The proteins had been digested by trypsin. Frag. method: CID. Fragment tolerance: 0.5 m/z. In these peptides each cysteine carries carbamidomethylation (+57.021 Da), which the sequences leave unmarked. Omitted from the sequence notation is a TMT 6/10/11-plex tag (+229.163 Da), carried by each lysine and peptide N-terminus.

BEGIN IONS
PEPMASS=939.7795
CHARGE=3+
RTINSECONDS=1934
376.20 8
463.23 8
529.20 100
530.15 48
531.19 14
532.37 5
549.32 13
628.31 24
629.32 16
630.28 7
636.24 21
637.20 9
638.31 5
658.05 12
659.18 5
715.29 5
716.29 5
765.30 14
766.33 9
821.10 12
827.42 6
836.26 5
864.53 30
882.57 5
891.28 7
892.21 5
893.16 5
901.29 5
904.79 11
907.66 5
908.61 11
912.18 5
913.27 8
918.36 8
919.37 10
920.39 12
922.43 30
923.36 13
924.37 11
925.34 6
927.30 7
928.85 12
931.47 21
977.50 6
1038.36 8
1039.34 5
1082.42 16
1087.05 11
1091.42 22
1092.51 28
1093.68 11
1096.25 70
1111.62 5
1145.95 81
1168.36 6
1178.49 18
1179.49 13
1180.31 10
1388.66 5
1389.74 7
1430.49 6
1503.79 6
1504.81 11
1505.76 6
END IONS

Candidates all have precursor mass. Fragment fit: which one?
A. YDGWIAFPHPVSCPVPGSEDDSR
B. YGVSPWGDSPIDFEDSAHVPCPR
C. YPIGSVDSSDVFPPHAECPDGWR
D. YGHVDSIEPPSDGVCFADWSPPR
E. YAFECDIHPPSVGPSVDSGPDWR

B fits best.

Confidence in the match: 99%
Peak annotations: {"y4": 529.20, "y4 iso1": 530.15, "b3": 549.32, "y5": 628.31, "b4": 636.24, "b4 iso1": 637.20, "y11^2": 658.05, "y6": 765.30, "y7": 836.26, "b6": 919.37, "y8": 923.36, "y9": 1038.36, "y9 iso1": 1039.34, "y19-H2O^2": 1082.42, "b8 or y19^2": 1091.42, "b9": 1178.49, "b9 iso1": 1179.49, "b11": 1388.66, "b12": 1503.79}